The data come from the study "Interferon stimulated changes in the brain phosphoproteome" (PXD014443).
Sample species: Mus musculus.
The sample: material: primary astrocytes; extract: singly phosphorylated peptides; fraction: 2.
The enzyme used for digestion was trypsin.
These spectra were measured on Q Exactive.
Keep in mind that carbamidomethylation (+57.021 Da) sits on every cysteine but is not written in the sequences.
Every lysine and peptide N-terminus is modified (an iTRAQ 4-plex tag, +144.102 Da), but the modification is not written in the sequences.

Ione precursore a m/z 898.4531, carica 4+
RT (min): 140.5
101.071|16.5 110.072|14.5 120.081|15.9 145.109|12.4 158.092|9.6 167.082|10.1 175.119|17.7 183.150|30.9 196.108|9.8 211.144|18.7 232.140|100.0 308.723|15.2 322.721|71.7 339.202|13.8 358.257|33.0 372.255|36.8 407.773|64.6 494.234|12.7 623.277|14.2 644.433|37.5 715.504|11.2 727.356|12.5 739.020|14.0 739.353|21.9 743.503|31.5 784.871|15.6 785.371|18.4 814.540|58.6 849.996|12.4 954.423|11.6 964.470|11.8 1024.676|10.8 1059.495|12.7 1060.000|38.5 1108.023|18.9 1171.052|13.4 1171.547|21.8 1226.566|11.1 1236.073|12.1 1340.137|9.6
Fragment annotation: 232.140 -> y2; 322.721 -> b3^2+; 407.773 -> b5^2+; 814.540 -> b5; 644.433 -> b3; 372.255 -> b4^2+; 743.503 -> b4; 183.150 -> internal PL-CO; 739.353 -> y19^3+ iso1; 1171.547 -> y21-H3PO4^2+ iso1; 1108.023 -> y19^2+; 211.144 -> internal PL; 785.371 -> y13^2+ iso1; 175.119 -> y1; 101.071 -> imm. Q; 120.081 -> imm. F; 784.871 -> y13^2+; 110.072 -> imm. H; 623.277 -> y5; 739.020 -> y19^3+; 339.202 -> internal PLQ; 1171.052 -> y21-H3PO4^2+; 1059.495 -> y18^2+; 494.234 -> y4; 727.356 -> y12^2+; 145.109 -> intact tag; 964.470 -> y8; 954.423 -> y16^2+; 715.504 -> a4; 1024.676 -> b7; 158.092 -> y1-NH3; 1340.137 -> y24-H3PO4^2+
Top hit: KVQVAPLQGS(ph)PPLSHDDRGFEVIEEFDGR
Est. probability: 99%
Intensity explained: 85% | Bond coverage: 14 of 28 | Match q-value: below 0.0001 | Protein match: Tight junction protein 2 (Tjp2, Q9Z0U1) | Protein positions: 98-126 | Neutral mass: 3589.783 Da | Order not fixed by the main ion series: K1-Q3, P6-L7, Q8-S10, P12-L13, S14-D16, R18-E21, V22-E24, F26-D27